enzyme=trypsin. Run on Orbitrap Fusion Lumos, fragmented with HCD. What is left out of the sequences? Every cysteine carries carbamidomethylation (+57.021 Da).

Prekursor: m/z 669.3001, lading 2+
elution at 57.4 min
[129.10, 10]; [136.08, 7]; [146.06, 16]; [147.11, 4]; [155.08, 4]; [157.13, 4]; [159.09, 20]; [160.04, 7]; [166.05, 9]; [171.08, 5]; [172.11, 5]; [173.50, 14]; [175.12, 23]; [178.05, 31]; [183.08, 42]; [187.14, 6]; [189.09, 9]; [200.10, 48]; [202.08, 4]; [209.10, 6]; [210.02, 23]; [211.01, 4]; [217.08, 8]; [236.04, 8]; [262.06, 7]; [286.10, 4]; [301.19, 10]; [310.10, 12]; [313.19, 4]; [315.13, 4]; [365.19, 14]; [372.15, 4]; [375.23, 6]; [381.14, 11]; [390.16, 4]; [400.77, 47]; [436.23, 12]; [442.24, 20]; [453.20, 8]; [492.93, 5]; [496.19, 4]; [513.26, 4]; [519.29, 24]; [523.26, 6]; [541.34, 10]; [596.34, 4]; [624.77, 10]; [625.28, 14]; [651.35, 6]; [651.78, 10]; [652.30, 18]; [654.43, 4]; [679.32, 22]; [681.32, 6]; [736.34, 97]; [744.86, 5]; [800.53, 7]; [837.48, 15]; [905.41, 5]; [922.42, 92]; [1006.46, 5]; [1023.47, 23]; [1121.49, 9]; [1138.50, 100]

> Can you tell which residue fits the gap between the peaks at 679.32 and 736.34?
The gap amounts to 57.02; the matching residue is glycine (G) at residue mass 57.02.

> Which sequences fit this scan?
1) AQN[Deamidated]TWGCGSSLR | 99%

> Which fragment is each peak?
1138.50	y10
736.34	y7
922.42	y8
200.10	b2
183.08	b2-NH3
519.29	y5
175.12	y1
1023.47	y9
679.32	y6
159.09	imm(W)
625.28	y11-H2O^2 13C
624.77	y11-H2O^2
189.09	N[Deamidated]T-CO internal
217.08	N[Deamidated]T internal
453.20	y8-NH3^2
375.23	y3
172.11	a2
315.13	b3

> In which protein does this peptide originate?
Prelamin-A/C (Lmna, P48678), residues 516 to 527.

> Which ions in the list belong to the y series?
y1, y3, y5, y6, y7, y8, y9 and y10.